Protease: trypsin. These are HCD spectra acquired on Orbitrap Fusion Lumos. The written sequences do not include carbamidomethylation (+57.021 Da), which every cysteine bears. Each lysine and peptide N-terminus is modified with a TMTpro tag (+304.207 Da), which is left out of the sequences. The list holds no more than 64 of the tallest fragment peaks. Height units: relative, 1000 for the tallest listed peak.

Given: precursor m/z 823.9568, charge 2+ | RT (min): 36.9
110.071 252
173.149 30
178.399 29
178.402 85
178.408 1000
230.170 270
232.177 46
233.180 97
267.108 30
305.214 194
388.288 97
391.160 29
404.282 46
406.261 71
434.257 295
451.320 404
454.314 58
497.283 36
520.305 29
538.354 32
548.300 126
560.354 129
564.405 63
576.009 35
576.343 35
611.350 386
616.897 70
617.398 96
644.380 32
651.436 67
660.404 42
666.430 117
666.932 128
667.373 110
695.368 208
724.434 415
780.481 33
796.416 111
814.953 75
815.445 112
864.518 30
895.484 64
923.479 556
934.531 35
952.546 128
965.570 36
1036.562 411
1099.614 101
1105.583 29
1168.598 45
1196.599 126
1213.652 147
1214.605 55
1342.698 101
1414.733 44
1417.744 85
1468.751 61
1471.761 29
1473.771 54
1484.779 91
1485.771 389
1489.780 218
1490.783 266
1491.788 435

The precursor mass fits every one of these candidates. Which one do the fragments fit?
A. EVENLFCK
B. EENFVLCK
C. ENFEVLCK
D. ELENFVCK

(C)
Looking at matched b and y ions, we get 6 for A, 8 for B, 12 for C and 6 for D.

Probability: 0.99
Peak annotations: 923.479: b5; 724.434: y3; 1036.562: b6; 451.320: y1; 611.350: y2; 434.257: b1; 695.368: b3; 305.214: tag ion; 1213.652: y7; 952.546: y5; 548.300: b2; 1196.599: b7; 815.445: precursor-NH3 2+; 667.373: a3; 1099.614: y6; 814.953: precursor-H2O 2+; 406.261: a1; 895.484: a5; 1168.598: a7; 934.531: y5-H2O; 391.160: NFE internal; 520.305: a2